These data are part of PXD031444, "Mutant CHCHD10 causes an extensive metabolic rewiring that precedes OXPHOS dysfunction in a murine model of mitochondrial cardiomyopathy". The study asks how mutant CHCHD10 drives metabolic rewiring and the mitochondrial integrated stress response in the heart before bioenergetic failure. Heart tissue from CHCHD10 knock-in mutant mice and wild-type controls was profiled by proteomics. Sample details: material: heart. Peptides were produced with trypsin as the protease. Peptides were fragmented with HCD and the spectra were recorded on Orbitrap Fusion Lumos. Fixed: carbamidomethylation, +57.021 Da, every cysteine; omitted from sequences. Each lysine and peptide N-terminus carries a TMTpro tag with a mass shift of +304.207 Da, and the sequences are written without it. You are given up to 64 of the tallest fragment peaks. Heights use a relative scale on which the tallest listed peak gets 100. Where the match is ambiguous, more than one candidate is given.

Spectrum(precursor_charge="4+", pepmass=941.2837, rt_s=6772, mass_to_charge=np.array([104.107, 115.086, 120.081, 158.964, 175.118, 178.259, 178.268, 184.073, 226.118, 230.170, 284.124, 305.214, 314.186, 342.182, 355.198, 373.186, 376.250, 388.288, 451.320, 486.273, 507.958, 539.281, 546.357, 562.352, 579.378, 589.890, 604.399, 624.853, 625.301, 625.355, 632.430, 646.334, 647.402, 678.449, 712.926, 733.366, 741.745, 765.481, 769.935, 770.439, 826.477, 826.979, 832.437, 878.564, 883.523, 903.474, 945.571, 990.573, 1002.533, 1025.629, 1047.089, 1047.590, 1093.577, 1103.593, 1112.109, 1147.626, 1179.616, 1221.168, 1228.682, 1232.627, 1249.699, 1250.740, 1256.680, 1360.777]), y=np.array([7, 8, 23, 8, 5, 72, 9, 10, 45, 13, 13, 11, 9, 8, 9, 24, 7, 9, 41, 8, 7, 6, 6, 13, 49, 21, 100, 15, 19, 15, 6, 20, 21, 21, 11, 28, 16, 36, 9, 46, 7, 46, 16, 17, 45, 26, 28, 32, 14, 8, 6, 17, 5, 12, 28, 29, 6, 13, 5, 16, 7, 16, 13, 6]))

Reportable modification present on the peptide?
No, nothing to report.

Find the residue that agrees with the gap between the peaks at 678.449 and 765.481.
Measured gap 87.032 versus residue mass 87.032: a match to serine (S).

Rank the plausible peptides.
1) AGLSLKDMDLIDVNEAFAPQFLSVQK (99%)

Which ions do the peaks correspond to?
* 120.081 = imm F
* 226.118 = int PQ
* 305.214 = intact tag
* 373.186 = int PQF
* 376.250 = b1
* 451.320 = y1
* 486.273 = int PQFL
* 546.357 = b3
* 562.352 = y2-NH3
* 579.378 = y2
* 589.890 = b6 2+
* 647.402 = b7 2+
* 678.449 = y3
* 712.926 = b8 2+
* 765.481 = y4
* 770.439 = b9 2+
* 826.979 = b10 2+
* 878.564 = y5
* 883.523 = b11 2+
* 990.573 = b13 2+
* 1025.629 = y6
* 1047.590 = b14 2+
* 1103.593 = b15-NH3 2+
* 1112.109 = b15 2+
* 1147.626 = b16 2+
* 1221.168 = b17 2+
* 1250.740 = y8
* 1256.680 = b18 2+